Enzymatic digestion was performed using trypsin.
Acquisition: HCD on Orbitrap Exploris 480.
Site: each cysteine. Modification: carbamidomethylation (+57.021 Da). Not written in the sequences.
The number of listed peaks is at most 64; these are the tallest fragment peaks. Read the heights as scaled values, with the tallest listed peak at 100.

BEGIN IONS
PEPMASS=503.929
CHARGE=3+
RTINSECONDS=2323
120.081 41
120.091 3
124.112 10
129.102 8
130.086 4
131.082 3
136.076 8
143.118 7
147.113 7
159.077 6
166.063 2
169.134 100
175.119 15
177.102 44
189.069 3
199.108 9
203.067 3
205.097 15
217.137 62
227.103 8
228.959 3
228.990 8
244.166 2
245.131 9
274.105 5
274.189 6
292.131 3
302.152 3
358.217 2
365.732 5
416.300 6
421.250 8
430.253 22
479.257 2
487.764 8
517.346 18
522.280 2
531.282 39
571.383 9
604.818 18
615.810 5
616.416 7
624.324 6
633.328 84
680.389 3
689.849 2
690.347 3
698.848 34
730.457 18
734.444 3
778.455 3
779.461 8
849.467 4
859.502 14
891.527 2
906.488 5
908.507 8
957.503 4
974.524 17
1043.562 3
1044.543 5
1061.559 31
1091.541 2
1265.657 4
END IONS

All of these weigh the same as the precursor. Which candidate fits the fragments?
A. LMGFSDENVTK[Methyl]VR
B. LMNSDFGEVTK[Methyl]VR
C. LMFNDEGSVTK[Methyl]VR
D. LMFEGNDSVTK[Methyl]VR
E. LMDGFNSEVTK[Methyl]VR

A fits best. Count the b and y ions that match: 19 for A, 9 for B, 9 for C, 9 for D and 9 for E.

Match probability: 90%
Labelled peaks: 175.119 [y1]; 274.189 [y2]; 416.300 [y3]; 517.346 [y4]; 616.416 [y5]; 730.457 [y6]; 365.732 [y6^2+]; 859.502 [y7]; 430.253 [y7^2+]; 974.524 [y8]; 487.764 [y8^2+]; 1061.559 [y9]; 531.282 [y9^2+]; 604.818 [y10^2+]; 1265.657 [y11]; 633.328 [y11^2+]; 698.848 [y12^2+]; 245.131 [b2]; 302.152 [b3]; 421.250 [y7-18^2+]; 957.503 [y8-17]; 479.257 [y8-17^2+]; 1043.562 [y9-18]; 1044.543 [y9-17]; 522.280 [y9-18^2+]; 624.324 [y11-18^2+]; 689.849 [y12-18^2+]; 217.137 [a2]; 177.102 [internal GF-28]; 189.069 [internal MG]; 203.067 [internal SD]; 205.097 [internal GF]; 244.166 [internal TK[Methyl]]; 292.131 [internal GFS]; 120.081 [F immonium]; 690.347 [y12-18^2+ isotope]